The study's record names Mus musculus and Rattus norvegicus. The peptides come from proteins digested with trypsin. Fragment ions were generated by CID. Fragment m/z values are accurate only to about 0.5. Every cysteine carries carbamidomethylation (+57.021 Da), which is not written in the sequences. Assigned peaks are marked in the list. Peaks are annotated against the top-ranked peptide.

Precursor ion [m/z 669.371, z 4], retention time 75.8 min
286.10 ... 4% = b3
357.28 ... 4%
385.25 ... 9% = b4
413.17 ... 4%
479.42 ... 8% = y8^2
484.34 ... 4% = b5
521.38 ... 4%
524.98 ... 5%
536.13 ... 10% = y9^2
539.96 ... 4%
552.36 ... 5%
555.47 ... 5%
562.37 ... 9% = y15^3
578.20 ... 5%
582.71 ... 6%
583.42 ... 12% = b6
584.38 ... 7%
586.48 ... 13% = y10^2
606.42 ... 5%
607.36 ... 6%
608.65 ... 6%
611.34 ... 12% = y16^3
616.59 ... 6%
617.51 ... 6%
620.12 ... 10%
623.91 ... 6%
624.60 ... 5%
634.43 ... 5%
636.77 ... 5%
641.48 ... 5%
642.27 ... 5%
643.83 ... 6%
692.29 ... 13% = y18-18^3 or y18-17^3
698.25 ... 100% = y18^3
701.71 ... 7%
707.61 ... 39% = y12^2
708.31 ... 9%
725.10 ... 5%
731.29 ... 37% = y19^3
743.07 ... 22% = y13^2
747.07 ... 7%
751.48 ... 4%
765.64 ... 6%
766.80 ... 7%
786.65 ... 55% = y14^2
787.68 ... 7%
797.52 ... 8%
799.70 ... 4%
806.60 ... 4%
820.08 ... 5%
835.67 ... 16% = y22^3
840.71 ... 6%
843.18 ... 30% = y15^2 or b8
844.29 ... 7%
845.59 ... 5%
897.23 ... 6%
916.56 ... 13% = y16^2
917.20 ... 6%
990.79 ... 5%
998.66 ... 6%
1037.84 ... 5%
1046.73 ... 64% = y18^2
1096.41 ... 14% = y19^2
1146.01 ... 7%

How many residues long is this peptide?
24 residues in total.

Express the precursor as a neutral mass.
Computed: 2673.455 Da. Method: (m/z − 1.00728) × 4.

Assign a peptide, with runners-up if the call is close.
GIDVVVPYFISALETILPDRELSK (confidence 0.99)

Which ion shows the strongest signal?
The ion observed at m/z 698.25 is y18^3. It represents the last 18 residues (PYFISALETILPDRELSK), charge 3+.

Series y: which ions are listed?
y8, y9, y10, y12, y13, y14, y15, y16, y18, y19 and y22.

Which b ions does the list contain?
b3, b4, b5 and b6.

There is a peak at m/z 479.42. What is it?
m/z 479.42: y8^2, the last 8 residues (LPDRELSK), charge 2+.